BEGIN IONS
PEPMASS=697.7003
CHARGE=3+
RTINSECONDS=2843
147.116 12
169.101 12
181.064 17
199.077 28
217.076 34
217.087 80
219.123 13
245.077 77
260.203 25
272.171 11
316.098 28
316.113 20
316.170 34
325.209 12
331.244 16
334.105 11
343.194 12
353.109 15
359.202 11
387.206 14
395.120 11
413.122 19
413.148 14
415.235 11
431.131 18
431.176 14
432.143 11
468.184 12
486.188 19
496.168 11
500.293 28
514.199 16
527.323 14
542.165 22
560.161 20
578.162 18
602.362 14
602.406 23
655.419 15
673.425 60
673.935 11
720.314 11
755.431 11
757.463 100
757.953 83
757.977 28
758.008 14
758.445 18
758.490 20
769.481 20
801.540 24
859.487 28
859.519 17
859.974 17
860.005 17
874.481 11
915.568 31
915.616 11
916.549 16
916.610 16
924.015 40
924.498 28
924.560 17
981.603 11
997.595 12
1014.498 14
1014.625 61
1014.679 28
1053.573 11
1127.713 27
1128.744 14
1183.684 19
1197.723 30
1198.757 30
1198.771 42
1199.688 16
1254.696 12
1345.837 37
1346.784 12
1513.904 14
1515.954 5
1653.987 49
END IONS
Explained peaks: y1 147.116, int PA 169.101, a2 217.087, b2 245.077, y2 260.203, int EGM[Oxidation]-18 316.098, int EEG 316.113, int PAF 316.170, y3 331.244, int EGM[Oxidation] 334.105, int ATGL 343.194, int PAFA 387.206, b4-18 413.122, int NKAT 415.235, b4 431.131, int PAFAL 500.293, b5-18 560.161, b5 578.162, y6 602.406, y7-18 655.419, y7 673.425, y15^2+ 757.463, y15^2+ isotope 757.953, y15^2+ isotope 757.977, y15^2+ 2nd isotope 758.445, y15^2+ 2nd isotope 758.490, y8 801.540, y17^2+ 859.487, y9 915.568, y18^2+ 924.015, y10-17 997.595, y10 1014.625, y11 1127.713, y12 1198.757, y13 1345.837, y15 1513.904, y17-64 1653.987
What it could be:
1. DEEGM[Oxidation]PAFALVNKATGLAIK (secure, 99%)
PTMs: oxidation on M5 | Formula: C92H151N23O30S | Precursor error: +3.5 ppm | Residues the ladder does not order: D1-E2, P6-A7, T15-L17

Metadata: The study's record names Arabidopsis thaliana and Zea mays. Protein cleavage by trypsin. Acquisition was done on TripleTOF 5600.